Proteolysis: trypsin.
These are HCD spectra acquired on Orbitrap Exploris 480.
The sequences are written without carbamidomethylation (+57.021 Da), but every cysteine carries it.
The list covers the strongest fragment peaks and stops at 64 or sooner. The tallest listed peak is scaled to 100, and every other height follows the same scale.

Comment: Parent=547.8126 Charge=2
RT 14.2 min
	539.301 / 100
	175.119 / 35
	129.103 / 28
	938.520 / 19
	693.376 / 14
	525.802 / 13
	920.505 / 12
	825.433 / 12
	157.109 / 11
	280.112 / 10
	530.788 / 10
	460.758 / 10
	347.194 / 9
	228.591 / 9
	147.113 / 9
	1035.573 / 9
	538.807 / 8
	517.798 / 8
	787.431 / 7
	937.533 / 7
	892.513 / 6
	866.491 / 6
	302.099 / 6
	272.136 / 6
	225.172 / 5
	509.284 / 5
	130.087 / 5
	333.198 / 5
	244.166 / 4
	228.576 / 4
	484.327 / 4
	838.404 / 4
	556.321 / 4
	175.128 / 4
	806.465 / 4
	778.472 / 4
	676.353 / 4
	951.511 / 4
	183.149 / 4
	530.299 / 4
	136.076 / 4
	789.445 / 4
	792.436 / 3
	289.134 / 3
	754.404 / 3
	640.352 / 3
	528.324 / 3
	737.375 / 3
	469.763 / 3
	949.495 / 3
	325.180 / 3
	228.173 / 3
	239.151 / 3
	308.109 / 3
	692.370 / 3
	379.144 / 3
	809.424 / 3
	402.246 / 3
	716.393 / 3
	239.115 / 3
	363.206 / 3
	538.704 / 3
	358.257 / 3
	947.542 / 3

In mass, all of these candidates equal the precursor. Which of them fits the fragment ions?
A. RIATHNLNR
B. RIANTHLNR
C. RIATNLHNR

Answer: B (RIANTHLNR).

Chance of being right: 99%
Fragment ions:
y1-H2O 157.109
y1 175.119
internal TH 239.115
y2-NH3 272.136
b6 2+ 347.194
y3 402.246
b8 2+ 460.758
y8 2+ 469.763
a5 528.324
precursor-H2O 2+ 538.807
y4 539.301
b5 556.321
y5 640.352
b6-NH3 676.353
b6 693.376
y6-NH3 737.375
y6 754.404
a7 778.472
b7-NH3 789.445
b7 806.465
y7 825.433
a8 892.513
b8 920.505
y8 938.520